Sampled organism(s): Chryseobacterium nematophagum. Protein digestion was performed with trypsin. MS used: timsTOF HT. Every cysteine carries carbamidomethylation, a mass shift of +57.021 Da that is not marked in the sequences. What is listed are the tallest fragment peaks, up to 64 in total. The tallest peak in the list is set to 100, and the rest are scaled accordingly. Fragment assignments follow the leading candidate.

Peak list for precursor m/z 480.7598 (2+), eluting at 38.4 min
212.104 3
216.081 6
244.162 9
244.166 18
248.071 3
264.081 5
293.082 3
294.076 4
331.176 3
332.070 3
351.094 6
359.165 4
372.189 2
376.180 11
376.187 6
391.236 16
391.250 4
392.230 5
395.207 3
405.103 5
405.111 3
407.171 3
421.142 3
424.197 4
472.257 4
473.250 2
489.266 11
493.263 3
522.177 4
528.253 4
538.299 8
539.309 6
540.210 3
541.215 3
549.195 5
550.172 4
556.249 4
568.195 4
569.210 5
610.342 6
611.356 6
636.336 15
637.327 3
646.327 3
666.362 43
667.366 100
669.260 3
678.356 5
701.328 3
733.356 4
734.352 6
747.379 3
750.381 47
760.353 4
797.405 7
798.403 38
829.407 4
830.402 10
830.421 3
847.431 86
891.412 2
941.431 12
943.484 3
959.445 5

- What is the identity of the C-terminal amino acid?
  Residue: lysine (K).

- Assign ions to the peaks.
  376.18: y3 +NDK
489.27: y4 +L
636.34: y5 +F
750.38: y6 +N
847.43: y7 +P
472.26: b4
733.36: y6-17
830.40: y7-17
701.33: int(PNFLND)

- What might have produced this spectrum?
  LPNFLNDK
Conf.: 0.99

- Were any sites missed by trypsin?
  Zero.

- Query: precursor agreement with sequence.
  Calculated m/z 480.7611 implies an error of -2.7 ppm.